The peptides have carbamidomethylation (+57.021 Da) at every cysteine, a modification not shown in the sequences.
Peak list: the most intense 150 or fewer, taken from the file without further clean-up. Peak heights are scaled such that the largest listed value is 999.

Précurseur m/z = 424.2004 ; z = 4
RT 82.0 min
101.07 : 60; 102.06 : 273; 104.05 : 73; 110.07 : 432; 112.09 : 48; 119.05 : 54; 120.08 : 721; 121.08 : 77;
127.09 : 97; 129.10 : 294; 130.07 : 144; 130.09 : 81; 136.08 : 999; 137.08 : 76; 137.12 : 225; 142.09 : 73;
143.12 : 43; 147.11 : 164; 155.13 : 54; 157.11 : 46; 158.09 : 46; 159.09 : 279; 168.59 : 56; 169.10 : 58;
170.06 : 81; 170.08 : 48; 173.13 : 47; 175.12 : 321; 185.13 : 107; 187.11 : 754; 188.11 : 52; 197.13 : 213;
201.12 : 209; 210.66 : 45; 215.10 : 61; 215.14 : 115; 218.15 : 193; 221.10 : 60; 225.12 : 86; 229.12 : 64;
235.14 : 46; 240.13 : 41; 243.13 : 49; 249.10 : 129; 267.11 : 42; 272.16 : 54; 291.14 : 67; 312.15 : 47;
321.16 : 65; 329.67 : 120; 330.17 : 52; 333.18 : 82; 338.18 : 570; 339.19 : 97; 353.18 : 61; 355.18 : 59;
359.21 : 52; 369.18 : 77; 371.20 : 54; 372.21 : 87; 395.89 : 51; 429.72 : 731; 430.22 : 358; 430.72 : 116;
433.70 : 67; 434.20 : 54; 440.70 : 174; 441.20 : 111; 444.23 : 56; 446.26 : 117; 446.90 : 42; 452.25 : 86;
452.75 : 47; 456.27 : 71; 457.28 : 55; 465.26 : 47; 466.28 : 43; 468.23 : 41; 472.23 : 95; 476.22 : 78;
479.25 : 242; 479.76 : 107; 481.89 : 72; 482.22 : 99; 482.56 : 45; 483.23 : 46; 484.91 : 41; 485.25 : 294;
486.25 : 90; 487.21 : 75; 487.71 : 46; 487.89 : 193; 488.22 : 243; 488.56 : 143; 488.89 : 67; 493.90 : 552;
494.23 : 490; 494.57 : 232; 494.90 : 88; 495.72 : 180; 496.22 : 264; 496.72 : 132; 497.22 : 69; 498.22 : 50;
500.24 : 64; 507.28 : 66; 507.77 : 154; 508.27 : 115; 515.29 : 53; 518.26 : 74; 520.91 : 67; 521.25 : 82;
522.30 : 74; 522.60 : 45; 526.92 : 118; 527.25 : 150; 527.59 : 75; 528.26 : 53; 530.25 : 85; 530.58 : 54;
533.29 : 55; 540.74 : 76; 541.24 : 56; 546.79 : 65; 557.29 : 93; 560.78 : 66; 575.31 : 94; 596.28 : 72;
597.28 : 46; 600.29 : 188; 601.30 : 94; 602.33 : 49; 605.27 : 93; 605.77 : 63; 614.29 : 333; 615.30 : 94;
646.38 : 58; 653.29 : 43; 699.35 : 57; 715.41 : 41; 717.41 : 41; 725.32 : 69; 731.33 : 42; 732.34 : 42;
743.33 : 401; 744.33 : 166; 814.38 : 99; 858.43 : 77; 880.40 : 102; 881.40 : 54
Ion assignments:
y1+ +R	175.12
y2+ +Y	338.18
y3+ +F	485.25
y3++	243.13
y4+ +E	614.29
y5+ +E	743.33
y6+ +H	880.40
y6++	440.70
y10+++	493.90
y11+++ +V	526.92
b2+ +DV	215.10
b3+ +R	371.20
b4+ +E	500.24
b6+ +WQ	814.38
b7++ +H	476.22
b8++ +E	540.74
b9++ +E	605.27
y1-H2O+	157.11
y1-NH3+	158.09
y2-NH3+	321.16
y3-NH3+	468.23
y4-H2O+	596.28
y5-H2O+	725.32
y7-H2O++	495.72
y7-NH3++	496.22
y9-H2O++	653.29
y10-H2O++	731.33
a2+	187.11
internal HE-H2O	249.10
internal HE	267.11
internal REWQ	600.29
imm(Q)	101.07
imm(E)	102.06
imm(H)	110.07
imm(R-NH3)	112.09
imm(F)	120.08
imm(Y)	136.08
imm(W)	159.09
imm(F) isotope	121.08
imm(Y) isotope	137.08
a2+ isotope	188.11
y2+ isotope	339.19
y6++ isotope	441.20
y3+ isotope	486.25
y10+++ isotope	494.23
y10+++ 2nd isotope	494.57
y10+++ 3rd isotope	494.90
y7-NH3++ isotope	496.72
y7-NH3++ 2nd isotope	497.22
y11+++ isotope	527.25
y11+++ 2nd isotope	527.59
b8++ isotope	541.24
y4-H2O+ isotope	597.28
b9++ isotope	605.77
y4+ isotope	615.30
y5+ isotope	744.33
y6+ isotope	881.40
Best match: DVREWQHEEFYR
Assignment confidence: 99%
Mods: none
Error: +4.7 ppm
Share of listed intensity explained: 54%
Source protein: Heat shock protein 75 kDa, mitochondrial (TRAP1, Q12931)
Position in protein: 305-316
Taxon: Homo sapiens
Measured neutral mass: 1692.772 Da
Order not shown by the fragments: W5-Q6

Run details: The origin of the sample is Homo sapiens. Experimental condition: material: prostate tissue, FFPE radical prostatectomy; extract: whole cell protein extract, FASP digest; method: super-SILAC spike-in, SAX fractionation, Q Exactive. The digest was prepared with trypsin. Method used for fragmentation: HCD.